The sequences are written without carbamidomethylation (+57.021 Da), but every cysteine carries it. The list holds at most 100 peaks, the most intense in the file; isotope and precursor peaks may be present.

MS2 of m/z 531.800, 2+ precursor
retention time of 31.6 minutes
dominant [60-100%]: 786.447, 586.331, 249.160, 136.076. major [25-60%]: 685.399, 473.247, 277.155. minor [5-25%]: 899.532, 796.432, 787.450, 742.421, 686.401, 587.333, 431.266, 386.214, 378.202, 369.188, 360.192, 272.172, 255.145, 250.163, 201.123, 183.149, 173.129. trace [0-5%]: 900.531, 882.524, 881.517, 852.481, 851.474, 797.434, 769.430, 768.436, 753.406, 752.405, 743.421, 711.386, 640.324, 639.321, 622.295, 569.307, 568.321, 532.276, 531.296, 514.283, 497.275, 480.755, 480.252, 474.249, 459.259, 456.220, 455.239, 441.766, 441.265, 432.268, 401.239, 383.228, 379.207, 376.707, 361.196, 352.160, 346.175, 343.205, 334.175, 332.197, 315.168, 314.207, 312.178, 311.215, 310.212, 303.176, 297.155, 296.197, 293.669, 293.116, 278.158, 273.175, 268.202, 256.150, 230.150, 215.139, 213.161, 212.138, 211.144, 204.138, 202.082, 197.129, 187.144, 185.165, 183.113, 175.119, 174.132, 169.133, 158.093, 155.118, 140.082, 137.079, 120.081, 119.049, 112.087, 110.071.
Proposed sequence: YLTVISNPR
Posterior probability: 99%
PTMs: none
Chemical formula: C48H79N13O14
Calculated monoisotopic mass: 1061.5869 Da
Matched intensity: 89%
Cleavages seen: 8 of 8
Observed mass: 1061.585 Da
Order not shown by the fragments: none
What each peak is: [(175.12, "y1"), (272.17, "y2"), (386.21, "y3"), (473.25, "y4"), (586.33, "y5"), (293.67, "y5^2"), (685.40, "y6"), (343.21, "y6^2"), (786.45, "y7"), (899.53, "y8"), (277.16, "b2"), (378.20, "b3"), (158.09, "y1-NH3"), (255.15, "y2-NH3"), (369.19, "y3-NH3"), (455.24, "y4-H2O"), (456.22, "y4-NH3"), (568.32, "y5-H2O"), (569.31, "y5-NH3"), (768.44, "y7-H2O"), (881.52, "y8-H2O"), (441.27, "y8-H2O^2"), (360.19, "b3-H2O"), (459.26, "b4-H2O"), (249.16, "a2"), (173.13, "int TV-CO"), (183.11, "int TV-H2O"), (185.17, "int VI-CO"), (187.14, "int LT-CO"), (197.13, "int LT-H2O"), (201.12, "int TV"), (202.08, "int SN"), (213.16, "int VI"), (215.14, "int LT"), (296.20, "int LTV-H2O"), (297.16, "int ISN-H2O"), (314.21, "int LTV"), (315.17, "int ISN"), (401.24, "int TVIS"), (112.09, "imm R-NH3"), (136.08, "imm Y"), (137.08, "imm Y 13C"), (174.13, "int TV-CO 13C"), (250.16, "a2 13C"), (256.15, "y2-NH3 13C"), (273.18, "y2 13C"), (278.16, "b2 13C"), (361.20, "b3-H2O 13C"), (379.21, "b3 13C"), (441.77, "y8-H2O^2 13C"), (474.25, "y4 13C"), (587.33, "y5 13C"), (686.40, "y6 13C"), (787.45, "y7 13C"), (882.52, "y8-H2O 13C"), (900.53, "y8 13C")]

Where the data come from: Recorded for this sample: run type: standard. Method used for fragmentation: HCD. Sample: chemically synthesised peptides.